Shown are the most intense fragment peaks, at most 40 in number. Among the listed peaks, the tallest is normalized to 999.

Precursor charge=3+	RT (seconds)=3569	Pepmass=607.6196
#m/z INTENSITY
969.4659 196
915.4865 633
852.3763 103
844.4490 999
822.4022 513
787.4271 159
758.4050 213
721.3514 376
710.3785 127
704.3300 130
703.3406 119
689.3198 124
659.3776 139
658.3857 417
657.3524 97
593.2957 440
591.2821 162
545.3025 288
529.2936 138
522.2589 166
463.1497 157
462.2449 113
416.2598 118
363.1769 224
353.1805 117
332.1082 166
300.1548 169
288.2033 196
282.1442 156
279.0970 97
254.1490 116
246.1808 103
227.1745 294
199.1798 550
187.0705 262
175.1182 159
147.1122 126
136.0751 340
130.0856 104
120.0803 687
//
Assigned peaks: 147.1122 = y1 +K, 246.1808 = y2 +V, 522.2589 = y4 +M[+15.9949]E, 593.2957 = y5 +A, 721.3514 = y6 +Q, 822.4022 = y7 +T, 969.4659 = y8 +F, 227.1745 = b2 +LL, 689.3198 = b6, 852.3763 = b7 +Y, 130.0856 = y1-NH3, 529.2936 = y5-CH4SO, 657.3524 = y6-CH4SO, 703.3406 = y6-H2O, 704.3300 = y6-NH3, 758.4050 = y7-CH4SO, 199.1798 = a2, 279.0970 = internal-DY, 332.1082 = internal-SED, 463.1497 = internal-MSED, 120.0803 = imm(F), 136.0751 = imm(Y)
Peptide call: LLMSEDYFTQAM[+15.9949]EVK
Estimated confidence: 0.99
Also possible: none
Modified residues: oxidation on M12 | Theoretical neutral mass: 1819.8372 Da | Mass error: -0.1 ppm | Matched intensity: 54% | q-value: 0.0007 | Protein: Leucine-rich PPR motif-containing protein, mitochondrial (LRPPRC, P42704) | Species: Homo sapiens | Order not shown by the fragments: M3-D6, M12-E13

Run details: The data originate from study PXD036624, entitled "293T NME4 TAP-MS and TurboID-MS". Sample species: Homo sapiens. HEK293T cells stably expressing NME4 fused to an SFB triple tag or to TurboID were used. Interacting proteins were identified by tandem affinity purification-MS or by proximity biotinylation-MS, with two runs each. Proteins were digested with trypsin. MS instrument: Q Exactive HF | fragmentation: HCD.